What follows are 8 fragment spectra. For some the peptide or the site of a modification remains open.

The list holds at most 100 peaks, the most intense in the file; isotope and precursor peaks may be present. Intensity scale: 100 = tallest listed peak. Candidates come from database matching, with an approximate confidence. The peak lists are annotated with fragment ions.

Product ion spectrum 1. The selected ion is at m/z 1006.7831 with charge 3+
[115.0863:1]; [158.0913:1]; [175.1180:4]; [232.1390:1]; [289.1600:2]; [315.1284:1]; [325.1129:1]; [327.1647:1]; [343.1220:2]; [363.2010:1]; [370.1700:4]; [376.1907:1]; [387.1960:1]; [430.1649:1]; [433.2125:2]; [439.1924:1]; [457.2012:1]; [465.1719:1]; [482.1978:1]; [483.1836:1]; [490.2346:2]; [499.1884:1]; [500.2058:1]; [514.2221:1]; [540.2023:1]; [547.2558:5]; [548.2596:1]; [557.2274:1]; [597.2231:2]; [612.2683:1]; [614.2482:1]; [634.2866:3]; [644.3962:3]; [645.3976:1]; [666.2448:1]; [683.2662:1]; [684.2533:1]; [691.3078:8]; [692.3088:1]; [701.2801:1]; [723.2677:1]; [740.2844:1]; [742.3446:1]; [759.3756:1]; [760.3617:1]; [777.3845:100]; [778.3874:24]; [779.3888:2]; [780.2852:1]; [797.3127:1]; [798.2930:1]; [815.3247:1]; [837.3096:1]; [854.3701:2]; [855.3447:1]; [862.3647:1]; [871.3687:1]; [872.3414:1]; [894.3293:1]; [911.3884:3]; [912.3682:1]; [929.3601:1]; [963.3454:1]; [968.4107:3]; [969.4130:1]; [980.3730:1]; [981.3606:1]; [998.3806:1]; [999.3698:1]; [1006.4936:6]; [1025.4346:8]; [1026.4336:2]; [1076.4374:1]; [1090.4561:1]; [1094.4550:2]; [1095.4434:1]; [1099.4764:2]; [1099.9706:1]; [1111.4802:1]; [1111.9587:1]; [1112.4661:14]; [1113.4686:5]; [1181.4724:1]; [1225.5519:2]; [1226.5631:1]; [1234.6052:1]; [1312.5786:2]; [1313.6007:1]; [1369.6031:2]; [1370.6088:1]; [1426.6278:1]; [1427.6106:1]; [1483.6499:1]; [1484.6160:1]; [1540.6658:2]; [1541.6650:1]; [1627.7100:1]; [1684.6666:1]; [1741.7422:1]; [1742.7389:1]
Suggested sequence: unknown

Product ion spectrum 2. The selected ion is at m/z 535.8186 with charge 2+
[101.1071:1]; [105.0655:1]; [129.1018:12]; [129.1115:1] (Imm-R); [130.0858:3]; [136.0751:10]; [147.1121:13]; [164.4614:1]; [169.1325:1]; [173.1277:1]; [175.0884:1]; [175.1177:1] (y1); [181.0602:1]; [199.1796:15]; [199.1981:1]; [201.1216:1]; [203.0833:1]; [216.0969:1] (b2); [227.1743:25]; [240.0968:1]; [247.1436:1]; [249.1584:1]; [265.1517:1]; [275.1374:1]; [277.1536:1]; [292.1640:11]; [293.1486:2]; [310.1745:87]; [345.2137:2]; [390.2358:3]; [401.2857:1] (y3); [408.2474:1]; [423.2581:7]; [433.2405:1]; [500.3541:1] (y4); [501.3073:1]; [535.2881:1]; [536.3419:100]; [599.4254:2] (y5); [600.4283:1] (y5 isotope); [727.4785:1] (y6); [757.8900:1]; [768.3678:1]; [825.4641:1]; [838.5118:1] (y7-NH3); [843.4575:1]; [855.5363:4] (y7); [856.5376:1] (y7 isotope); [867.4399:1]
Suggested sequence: SQQQVVLLR
Assignment confidence: highly likely

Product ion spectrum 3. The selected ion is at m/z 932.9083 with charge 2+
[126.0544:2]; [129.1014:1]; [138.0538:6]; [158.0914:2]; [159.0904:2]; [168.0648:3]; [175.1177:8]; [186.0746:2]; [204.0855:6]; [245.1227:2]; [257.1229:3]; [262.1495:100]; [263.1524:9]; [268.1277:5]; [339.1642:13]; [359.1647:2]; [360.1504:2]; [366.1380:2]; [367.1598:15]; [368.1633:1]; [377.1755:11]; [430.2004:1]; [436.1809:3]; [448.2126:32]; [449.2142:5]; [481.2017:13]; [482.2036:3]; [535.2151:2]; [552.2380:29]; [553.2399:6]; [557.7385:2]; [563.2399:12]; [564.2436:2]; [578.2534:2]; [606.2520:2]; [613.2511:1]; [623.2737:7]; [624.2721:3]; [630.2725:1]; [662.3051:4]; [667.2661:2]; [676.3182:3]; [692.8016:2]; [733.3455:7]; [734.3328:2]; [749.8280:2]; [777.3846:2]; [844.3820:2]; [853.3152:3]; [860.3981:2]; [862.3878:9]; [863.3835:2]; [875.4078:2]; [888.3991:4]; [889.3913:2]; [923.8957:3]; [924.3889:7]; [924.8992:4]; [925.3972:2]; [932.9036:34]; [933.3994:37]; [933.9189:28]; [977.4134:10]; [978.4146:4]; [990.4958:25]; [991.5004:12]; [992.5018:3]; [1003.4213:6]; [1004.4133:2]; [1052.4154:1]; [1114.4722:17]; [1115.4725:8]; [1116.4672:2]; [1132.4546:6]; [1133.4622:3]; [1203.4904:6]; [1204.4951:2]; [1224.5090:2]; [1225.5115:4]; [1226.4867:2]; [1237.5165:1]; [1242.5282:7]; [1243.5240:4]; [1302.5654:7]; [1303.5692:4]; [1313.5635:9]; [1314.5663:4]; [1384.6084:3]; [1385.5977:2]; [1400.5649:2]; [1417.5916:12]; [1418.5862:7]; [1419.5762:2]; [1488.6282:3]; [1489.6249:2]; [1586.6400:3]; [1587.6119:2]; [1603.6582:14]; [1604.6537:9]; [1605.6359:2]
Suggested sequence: no confident match

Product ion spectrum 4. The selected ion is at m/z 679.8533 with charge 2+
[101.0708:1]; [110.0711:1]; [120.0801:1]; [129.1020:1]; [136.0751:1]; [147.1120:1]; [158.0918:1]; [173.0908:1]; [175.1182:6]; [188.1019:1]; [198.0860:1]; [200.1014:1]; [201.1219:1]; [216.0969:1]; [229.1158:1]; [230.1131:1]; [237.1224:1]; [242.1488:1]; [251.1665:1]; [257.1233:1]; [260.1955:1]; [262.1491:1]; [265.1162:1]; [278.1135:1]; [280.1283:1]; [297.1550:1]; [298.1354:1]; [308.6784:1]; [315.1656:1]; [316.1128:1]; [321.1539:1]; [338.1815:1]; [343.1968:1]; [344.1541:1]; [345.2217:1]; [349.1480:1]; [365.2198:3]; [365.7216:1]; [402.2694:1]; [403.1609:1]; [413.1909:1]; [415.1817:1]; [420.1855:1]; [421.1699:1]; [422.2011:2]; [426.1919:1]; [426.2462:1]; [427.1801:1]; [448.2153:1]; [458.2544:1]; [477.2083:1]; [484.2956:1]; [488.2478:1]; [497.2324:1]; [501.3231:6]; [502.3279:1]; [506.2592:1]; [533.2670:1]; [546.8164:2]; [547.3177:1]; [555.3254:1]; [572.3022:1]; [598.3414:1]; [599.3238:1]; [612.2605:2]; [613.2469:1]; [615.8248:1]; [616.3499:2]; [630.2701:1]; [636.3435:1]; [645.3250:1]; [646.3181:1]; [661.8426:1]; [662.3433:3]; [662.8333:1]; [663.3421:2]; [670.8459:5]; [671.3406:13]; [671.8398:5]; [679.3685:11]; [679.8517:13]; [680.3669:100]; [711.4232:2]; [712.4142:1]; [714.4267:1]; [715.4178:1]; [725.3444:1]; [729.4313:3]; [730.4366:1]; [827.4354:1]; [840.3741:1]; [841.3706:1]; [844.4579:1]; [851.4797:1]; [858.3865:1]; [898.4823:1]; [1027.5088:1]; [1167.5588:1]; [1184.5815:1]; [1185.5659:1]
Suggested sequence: no peptide assigned

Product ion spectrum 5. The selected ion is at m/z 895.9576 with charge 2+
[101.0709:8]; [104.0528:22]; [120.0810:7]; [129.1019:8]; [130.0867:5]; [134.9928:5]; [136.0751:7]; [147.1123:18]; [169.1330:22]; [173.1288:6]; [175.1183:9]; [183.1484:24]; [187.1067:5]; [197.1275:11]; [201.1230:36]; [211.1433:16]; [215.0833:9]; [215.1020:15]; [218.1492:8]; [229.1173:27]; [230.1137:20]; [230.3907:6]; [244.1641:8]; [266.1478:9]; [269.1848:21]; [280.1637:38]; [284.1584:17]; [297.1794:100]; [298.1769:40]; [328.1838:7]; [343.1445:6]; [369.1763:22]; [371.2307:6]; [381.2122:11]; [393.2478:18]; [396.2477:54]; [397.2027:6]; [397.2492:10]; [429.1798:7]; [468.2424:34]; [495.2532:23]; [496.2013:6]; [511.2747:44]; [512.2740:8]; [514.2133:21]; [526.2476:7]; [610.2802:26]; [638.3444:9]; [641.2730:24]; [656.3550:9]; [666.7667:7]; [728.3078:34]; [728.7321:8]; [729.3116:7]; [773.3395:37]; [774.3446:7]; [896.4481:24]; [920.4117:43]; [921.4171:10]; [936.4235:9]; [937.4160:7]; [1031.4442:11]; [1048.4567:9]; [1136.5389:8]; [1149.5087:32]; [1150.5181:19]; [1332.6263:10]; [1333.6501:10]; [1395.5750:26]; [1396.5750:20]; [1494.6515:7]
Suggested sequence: no reliable match

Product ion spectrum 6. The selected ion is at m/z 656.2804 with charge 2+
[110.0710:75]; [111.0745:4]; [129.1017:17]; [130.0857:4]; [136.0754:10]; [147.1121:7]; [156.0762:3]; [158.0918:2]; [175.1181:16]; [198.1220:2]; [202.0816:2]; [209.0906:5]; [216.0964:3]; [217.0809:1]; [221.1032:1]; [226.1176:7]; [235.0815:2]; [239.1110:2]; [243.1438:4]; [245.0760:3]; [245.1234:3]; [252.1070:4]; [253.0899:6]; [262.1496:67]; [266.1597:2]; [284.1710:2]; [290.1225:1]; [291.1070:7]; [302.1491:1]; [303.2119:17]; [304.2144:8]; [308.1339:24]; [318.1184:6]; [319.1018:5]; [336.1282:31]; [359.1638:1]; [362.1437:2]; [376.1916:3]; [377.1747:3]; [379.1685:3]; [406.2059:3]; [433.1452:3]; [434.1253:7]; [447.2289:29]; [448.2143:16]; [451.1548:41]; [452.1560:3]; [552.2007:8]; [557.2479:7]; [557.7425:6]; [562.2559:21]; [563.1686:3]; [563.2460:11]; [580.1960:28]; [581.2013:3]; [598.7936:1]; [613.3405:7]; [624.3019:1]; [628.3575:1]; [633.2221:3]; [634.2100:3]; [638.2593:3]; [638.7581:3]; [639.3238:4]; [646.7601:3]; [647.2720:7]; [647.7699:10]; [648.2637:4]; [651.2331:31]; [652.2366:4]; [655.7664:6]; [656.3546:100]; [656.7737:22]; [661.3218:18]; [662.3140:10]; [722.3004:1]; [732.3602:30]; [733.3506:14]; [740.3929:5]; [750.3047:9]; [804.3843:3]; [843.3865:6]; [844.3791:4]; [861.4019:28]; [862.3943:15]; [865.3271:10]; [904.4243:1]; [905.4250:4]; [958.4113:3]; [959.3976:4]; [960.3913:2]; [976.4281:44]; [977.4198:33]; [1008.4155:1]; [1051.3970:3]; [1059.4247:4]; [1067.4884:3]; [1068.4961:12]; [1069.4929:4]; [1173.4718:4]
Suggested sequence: unidentified

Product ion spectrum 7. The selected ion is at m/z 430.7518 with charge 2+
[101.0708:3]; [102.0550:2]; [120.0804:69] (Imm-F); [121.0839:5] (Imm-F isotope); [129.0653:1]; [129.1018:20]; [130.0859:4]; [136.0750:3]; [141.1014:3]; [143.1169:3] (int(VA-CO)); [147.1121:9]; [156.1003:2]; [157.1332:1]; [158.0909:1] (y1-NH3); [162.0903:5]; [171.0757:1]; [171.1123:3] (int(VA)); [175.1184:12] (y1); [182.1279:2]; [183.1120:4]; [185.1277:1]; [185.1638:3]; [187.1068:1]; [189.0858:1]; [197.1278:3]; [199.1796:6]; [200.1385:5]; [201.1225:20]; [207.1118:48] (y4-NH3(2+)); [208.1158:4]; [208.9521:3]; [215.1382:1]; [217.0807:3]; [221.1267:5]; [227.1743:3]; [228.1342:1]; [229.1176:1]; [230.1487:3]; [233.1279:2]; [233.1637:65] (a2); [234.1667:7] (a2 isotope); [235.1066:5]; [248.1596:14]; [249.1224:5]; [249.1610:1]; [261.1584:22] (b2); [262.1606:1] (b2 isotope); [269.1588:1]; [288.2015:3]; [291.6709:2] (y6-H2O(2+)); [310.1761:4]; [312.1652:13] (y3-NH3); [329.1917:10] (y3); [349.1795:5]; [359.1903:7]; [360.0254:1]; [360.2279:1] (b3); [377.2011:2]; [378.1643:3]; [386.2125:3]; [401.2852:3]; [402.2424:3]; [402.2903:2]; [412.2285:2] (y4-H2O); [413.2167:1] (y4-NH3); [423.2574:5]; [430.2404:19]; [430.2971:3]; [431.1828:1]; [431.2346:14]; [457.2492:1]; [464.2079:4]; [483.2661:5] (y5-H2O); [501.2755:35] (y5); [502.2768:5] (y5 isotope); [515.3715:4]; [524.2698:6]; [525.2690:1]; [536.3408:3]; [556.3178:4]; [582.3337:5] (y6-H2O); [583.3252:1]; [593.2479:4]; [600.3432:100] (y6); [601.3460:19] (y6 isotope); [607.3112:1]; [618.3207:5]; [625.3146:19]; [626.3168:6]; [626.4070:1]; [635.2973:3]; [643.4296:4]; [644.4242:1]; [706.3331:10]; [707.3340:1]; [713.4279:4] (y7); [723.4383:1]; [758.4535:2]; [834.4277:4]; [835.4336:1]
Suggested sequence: FIVATPGR
Assignment confidence: more likely than not

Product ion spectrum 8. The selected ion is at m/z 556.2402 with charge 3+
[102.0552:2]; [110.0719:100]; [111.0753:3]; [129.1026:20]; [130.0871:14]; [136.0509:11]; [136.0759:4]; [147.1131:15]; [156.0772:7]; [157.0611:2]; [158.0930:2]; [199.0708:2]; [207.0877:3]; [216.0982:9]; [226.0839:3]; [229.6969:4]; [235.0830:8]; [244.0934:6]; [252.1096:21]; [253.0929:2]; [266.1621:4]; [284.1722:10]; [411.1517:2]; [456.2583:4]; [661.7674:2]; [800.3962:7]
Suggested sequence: unidentified

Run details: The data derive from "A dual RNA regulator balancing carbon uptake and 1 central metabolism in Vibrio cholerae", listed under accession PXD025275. The analysed material came from Vibrio cholerae O1 biovar El Tor str. N16961. The digesting enzyme was trypsin. Mass spectrometer: Q Exactive Plus. Fragmentation method: HCD.